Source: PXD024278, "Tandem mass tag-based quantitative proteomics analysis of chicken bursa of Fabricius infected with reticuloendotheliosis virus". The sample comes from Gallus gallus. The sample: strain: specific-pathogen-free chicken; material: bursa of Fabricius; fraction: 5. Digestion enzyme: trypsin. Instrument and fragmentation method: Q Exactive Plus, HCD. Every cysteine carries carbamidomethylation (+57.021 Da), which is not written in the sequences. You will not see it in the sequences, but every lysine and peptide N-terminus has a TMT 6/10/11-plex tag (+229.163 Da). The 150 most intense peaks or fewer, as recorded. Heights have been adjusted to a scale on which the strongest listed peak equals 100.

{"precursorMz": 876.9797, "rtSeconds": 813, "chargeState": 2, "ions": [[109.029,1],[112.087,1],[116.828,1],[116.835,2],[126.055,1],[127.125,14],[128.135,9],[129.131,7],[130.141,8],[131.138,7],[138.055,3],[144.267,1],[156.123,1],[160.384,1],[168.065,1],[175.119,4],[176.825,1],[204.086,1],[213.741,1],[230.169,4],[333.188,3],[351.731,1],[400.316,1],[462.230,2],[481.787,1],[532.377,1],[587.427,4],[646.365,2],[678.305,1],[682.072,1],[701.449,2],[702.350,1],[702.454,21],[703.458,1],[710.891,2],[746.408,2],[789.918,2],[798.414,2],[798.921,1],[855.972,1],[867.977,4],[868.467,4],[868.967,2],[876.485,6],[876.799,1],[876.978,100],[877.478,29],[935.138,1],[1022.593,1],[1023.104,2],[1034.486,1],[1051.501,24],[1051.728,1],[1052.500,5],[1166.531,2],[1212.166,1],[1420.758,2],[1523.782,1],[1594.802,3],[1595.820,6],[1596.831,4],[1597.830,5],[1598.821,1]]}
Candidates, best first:
1. KDPYISEEASR (99%)
Modified residues: only the fixed ones; Error: -0.6 ppm; Matched intensity: 82%; Order taken from the database: P3-I5, S6-E7
Peak annotations: 112.087 -> immonium R-17; 127.125 -> tag reporter; 128.135 -> tag reporter; 129.131 -> tag reporter; 130.141 -> tag reporter; 131.138 -> tag reporter; 175.119 -> y1; 230.169 -> tag ion; 333.188 -> y3; 462.230 -> y4; 587.427 -> b1; 646.365 -> b7^2+; 678.305 -> y6; 702.454 -> b2; 703.458 -> b2 M+1; 710.891 -> b8^2+; 746.408 -> b9^2+; 789.918 -> b10^2+; 867.977 -> parent-18^2+; 868.467 -> parent-17^2+; 868.967 -> parent-17^2+ M+1; 876.978 -> parent^2+; 877.478 -> parent^2+ M+1; 1034.486 -> y9-17; 1051.501 -> y9; 1052.500 -> y9 M+1; 1166.531 -> y10; 1420.758 -> b8